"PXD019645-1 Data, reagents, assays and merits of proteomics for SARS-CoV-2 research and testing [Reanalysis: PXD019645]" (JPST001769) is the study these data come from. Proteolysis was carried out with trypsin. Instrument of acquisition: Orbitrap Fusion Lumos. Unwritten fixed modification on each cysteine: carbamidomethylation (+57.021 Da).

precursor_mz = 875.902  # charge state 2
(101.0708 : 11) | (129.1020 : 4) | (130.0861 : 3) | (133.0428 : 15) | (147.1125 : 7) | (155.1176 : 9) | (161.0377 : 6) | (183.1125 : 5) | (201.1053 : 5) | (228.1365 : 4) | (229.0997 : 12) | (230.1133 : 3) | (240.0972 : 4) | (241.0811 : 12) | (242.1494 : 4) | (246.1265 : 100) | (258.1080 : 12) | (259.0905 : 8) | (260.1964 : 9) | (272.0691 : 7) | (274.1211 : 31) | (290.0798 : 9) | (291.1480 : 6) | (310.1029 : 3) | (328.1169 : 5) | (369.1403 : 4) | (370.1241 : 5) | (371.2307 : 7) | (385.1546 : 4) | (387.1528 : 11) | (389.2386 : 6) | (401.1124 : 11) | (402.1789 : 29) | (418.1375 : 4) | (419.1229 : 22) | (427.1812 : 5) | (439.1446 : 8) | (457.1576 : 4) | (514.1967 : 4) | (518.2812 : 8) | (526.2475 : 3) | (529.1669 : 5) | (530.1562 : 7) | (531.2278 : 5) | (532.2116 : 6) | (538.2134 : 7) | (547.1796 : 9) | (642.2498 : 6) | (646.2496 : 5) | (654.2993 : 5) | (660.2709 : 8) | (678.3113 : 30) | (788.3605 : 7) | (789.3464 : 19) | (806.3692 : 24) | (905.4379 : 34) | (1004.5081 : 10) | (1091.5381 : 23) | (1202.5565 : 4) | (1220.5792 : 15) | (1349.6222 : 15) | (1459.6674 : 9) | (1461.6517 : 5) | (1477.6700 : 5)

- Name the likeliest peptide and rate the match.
  CLQEESVVQCEELK (confidence 99%)

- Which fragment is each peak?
  y1 (147.11), y2 (260.20), y3 (389.24), y4 (518.28), y5 (678.31), y6 (806.37), y7 (905.44), y8 (1004.51), y9 (1091.54), y10 (1220.58), y11 (1349.62), y12 (1477.67), b2 (274.12), b3 (402.18), b5 (660.27), y1-H2O (129.10), y1-NH3 (130.09), y3-H2O (371.23), y6-H2O (788.36), y6-NH3 (789.35), y12-H2O (1459.67), b3-NH3 (385.15), b4-NH3 (514.20), b5-H2O (642.25), a1 (133.04), a2 (246.13), QE-CO internal (230.11), QE-H2O internal (240.10), EE-H2O internal (241.08), LQ internal (242.15), QE internal (258.11), EE internal (259.09), CE-H2O internal (272.07), CE internal (290.08), QEE-H2O internal (369.14), QEE internal (387.15), CEE-H2O internal (401.11), QCE internal (418.14), CEE internal (419.12), QCEE internal (547.18), immonium Q (101.07)

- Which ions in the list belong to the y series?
  y1, y2, y3, y4, y5, y6, y7, y8, y9, y10, y11 and y12.

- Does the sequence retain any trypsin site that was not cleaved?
  No site was missed.